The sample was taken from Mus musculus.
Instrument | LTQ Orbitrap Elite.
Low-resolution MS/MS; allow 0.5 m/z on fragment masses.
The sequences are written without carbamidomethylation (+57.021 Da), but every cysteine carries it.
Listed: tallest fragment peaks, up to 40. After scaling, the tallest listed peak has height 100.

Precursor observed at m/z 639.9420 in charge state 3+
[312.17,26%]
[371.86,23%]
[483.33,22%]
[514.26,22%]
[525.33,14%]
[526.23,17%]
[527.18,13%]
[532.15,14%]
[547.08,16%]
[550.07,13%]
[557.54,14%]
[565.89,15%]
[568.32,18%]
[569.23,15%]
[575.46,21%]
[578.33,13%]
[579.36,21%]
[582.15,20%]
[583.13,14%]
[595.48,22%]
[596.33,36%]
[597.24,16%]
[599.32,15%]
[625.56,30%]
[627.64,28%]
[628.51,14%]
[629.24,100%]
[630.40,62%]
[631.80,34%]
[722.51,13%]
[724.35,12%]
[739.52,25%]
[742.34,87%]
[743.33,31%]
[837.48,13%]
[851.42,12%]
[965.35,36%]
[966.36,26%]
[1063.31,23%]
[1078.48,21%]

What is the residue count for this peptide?
Number of residues: 15.

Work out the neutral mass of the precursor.
1916.804 Da, which is the difference m/z − 1.00728 multiplied by 3.

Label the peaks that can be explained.
312.17 y2 +HR; 514.26 y4 +SD; 629.24 y5 +D; 742.34 y6 +L; 371.86 y6++; 550.07 y9++ +ENI; 739.52 y12++ +HEI; 1063.31 b8; 532.15 b8++; 582.15 b14+++; 724.35 y6-H2O; 851.42 b7-H3PO4; 965.35 b8-H3PO4; 483.33 b8-H3PO4++; 1078.48 b9-H3PO4; 596.33 b10-H3PO4++; 743.33 y6 isotope; 966.36 b8-H3PO4 isotope

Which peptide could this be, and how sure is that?
* S[Phospho]LCHEIENILDSDHR, 99%

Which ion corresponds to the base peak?
It is y5 at m/z 629.24: the last 5 residues (DSDHR), charge 1+.

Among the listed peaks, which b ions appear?
b8 and b14.